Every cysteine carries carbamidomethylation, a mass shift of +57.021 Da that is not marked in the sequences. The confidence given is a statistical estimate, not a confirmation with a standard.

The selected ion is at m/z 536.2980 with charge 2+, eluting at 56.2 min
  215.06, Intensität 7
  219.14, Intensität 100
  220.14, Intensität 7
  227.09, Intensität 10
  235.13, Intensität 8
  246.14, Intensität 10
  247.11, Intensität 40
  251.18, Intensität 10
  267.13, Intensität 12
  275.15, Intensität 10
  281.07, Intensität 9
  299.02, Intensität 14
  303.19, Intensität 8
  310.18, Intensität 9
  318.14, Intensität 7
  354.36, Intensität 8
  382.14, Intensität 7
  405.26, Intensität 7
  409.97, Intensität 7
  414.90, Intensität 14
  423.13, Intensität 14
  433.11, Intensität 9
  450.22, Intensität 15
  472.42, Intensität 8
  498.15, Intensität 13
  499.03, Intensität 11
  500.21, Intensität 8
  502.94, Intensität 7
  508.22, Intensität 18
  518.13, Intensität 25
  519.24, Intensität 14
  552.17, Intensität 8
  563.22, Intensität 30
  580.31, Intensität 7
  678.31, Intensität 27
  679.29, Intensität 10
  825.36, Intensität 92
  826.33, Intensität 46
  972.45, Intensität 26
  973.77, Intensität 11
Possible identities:
1. VFFDLGFVK (99%)
Elemental formula: C55H78N10O12
Calculated mass: 1070.5801 Da
Mass error: +1.3 ppm
Explained intensity: 50%
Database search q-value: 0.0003
Protein: Single-stranded-DNA-specific exonuclease RecJ (recJ, O32044)
Measured neutral mass: 1070.581 Da
Stretches of unproven order: V8-K9
Annotation: 246.14 (y2), 450.22 (y4), 563.22 (y5), 678.31 (y6), 825.36 (y7), 972.45 (y8), 247.11 (b2), 679.29 (b6), 219.14 (a2)

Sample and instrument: Material from Bacillus subtilis subsp. subtilis NCIB 3610 = ATCC 6051 = DSM 10 was analysed. Recorded for this sample: strain: NCIB 3610; material: pellicle biofilm cells; time: 32 h. The digestion used trypsin. Fragmentation | HCD. Low-resolution MS/MS; allow 0.5 m/z on fragment masses.